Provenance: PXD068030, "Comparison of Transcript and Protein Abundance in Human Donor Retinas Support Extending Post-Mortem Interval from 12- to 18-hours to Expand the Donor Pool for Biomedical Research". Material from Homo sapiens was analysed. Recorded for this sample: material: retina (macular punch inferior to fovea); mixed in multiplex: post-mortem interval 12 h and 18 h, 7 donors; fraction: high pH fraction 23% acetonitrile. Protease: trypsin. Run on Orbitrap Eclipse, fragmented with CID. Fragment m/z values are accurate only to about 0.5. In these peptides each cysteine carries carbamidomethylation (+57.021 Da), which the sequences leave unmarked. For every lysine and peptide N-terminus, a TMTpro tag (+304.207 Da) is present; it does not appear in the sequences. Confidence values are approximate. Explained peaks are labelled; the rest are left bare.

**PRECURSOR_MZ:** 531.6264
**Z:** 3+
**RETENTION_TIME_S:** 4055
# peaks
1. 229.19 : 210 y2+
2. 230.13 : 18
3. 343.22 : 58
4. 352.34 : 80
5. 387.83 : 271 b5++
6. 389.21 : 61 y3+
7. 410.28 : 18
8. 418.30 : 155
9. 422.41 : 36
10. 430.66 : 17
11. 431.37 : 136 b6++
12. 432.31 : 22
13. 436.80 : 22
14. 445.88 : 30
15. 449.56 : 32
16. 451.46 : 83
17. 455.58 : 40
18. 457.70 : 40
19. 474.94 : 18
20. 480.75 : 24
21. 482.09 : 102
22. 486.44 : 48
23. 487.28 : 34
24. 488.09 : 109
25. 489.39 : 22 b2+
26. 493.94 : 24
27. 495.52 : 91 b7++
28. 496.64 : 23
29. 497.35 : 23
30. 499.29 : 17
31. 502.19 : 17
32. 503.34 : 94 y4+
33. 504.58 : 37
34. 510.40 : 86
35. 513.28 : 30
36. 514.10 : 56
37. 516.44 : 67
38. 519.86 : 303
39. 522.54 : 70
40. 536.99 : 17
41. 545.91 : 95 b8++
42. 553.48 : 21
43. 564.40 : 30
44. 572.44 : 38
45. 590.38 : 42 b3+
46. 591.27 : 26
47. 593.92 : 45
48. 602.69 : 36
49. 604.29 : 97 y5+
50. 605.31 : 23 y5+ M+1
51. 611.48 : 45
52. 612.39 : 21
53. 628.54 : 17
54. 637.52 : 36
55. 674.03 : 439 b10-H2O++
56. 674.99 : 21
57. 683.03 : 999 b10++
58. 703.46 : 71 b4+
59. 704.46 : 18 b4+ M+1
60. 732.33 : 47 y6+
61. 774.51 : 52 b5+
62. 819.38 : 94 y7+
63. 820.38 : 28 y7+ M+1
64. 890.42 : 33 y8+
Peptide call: AITIASQTNCPL (fairly high)
Molecular formula: C62[13C]7H118N16[15N]2O22S | Error: +0.6 ppm | Intensity explained: 58% | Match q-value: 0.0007 | Protein: Dihydropyrimidinase-related protein 3 (DPYSL3, Q14195) | Location: 239-250 | Cleavage: one end was not made by the enzyme